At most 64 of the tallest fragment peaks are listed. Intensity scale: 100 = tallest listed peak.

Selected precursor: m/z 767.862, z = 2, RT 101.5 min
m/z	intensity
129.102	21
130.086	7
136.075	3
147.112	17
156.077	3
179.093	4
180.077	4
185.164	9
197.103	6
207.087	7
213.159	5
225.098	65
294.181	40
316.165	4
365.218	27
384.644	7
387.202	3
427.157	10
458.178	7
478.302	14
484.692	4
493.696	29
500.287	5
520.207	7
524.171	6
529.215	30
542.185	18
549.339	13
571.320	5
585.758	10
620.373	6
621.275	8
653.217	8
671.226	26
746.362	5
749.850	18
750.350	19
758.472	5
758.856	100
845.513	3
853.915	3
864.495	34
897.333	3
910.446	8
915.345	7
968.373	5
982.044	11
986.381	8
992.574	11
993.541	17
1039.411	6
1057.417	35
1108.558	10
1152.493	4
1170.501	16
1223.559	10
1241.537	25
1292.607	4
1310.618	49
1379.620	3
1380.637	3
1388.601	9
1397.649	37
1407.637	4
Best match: HSSDDEPFAALAFK - very high, 99%
Chemical formula: C69H99N17O23; Monoisotopic mass: 1533.7100 Da; Bonds covered: 12 of 13; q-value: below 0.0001; Order not shown by the fragments: S3-D4
Annotated peaks:
| m/z | ion |
|---|---|
| 129.102 | y1-H2O |
| 130.086 | y1-NH3 |
| 147.112 | y1 |
| 197.103 | a2 |
| 207.087 | b2-H2O |
| 225.098 | b2 |
| 294.181 | y2 |
| 316.165 | int. PFA |
| 365.218 | y3 |
| 384.644 | b7++ |
| 387.202 | int. PFAA |
| 427.157 | b4 |
| 458.178 | b8++ |
| 478.302 | y4 |
| 484.692 | b9-H2O++ |
| 493.696 | b9++ |
| 500.287 | int. PFAAL |
| 520.207 | b10-H2O++ |
| 524.171 | b5-H2O |
| 529.215 | b10++ |
| 542.185 | b5 |
| 549.339 | y5 |
| 571.320 | int. PFAALA |
| 585.758 | b11++ |
| 620.373 | y6 |
| 621.275 | b12++ |
| 653.217 | b6-H2O |
| 671.226 | b6 |
| 758.856 | precursor-H2O++ |
| 864.495 | y8 |
| 897.333 | b8-H2O |
| 915.345 | b8 |
| 968.373 | b9-H2O |
| 986.381 | b9 |
| 993.541 | y9 |
| 1039.411 | b10-H2O |
| 1057.417 | b10 |
| 1108.558 | y10 |
| 1152.493 | b11-H2O |
| 1170.501 | b11 |
| 1241.537 | b12 |
| 1292.607 | y12-H2O |
| 1310.618 | y12 |
| 1380.637 | y13-NH3 |
| 1388.601 | b13 |
| 1397.649 | y13 |

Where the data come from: Recorded for this sample: material: cell lysate; treatment: vehicle (DMSO); time: 4 h. The proteins were cleaved with trypsin. MS instrument: Orbitrap Fusion.